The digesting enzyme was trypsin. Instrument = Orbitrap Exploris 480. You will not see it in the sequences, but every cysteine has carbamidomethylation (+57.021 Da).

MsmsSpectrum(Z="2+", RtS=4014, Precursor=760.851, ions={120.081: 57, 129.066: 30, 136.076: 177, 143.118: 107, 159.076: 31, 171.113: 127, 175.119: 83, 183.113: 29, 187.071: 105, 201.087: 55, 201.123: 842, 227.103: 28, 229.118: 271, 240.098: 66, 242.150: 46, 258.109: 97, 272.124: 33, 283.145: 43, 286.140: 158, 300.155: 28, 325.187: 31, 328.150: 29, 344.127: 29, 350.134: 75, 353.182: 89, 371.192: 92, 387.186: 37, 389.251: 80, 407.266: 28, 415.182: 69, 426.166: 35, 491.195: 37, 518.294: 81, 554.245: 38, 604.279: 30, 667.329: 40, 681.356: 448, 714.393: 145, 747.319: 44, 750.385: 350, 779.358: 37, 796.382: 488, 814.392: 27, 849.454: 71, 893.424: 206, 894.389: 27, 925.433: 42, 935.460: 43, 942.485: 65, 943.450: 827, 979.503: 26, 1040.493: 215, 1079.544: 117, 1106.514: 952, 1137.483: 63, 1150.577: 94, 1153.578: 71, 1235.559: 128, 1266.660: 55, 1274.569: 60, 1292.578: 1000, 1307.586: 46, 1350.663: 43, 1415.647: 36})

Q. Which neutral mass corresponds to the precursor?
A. 1519.687 Da, calculated as (m/z − 1.00728) × 2.

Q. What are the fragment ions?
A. 175.12: y1 +R; 389.25: y3 +TL; 518.29: y4 +E; 681.36: y5 +Y; 796.38: y6 +D; 943.45: y7 +F; 1106.51: y8 +Y; 1235.56: y9 +E; 1292.58: y10 +G; 229.12: b2 +DI; 286.14: b3 +G; 415.18: b4 +E; 779.36: y6-NH3; 925.43: y7-H2O; 1274.57: y10-H2O; 201.12: a2; 387.19: a4; 143.12: internal IG-CO; 159.08: internal GE-CO; 171.11: internal IG; 187.07: internal GE; 300.16: internal IGE; 350.13: internal GEY; 426.17: internal YFD; 120.08: imm(F); 136.08: imm(Y)

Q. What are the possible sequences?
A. DIGEYFDYETLR (99%)

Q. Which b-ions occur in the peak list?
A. b2, b3 and b4.